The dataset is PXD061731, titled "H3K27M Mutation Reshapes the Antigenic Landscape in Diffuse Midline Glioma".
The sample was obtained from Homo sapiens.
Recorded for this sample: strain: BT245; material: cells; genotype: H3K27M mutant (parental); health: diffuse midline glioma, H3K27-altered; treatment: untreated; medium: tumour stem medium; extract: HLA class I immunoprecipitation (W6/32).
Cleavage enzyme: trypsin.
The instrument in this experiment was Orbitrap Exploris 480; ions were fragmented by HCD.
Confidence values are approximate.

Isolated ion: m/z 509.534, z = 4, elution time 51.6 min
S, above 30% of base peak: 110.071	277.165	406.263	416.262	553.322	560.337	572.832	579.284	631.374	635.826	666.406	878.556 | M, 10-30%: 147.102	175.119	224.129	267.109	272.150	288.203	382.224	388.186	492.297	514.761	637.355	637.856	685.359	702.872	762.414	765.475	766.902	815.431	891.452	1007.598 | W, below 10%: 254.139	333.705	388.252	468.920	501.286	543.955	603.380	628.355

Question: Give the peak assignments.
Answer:
110.071  immonium H
175.119  y1
267.109  int. EH
277.165  y4^2+
288.203  y2
333.705  y5^2+
382.224  y9^3+
406.263  b1
416.262  y3
468.920  y11^3+
492.297  int. LHQL
514.761  b7^2+
543.955  y14^3+
553.322  y4
560.337  b3
572.832  y9^2+
579.284  b8^2+
603.380  a4
628.355  y10-H2O^2+
631.374  b4
635.826  b9^2+
637.355  y10^2+
637.856  y10^2+ isotope
666.406  y5
685.359  b10^2+
702.872  y11^2+
762.414  b5
765.475  y6
766.902  y13^2+
815.431  y14^2+
878.556  y7
891.452  b6
1007.598  y8

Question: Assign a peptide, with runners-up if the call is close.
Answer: (tmtpro)-TPGAMEHELVLHQLR
Probability: 0.99

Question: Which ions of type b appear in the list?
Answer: b1, b3, b4, b5, b6, b7, b8, b9 and b10.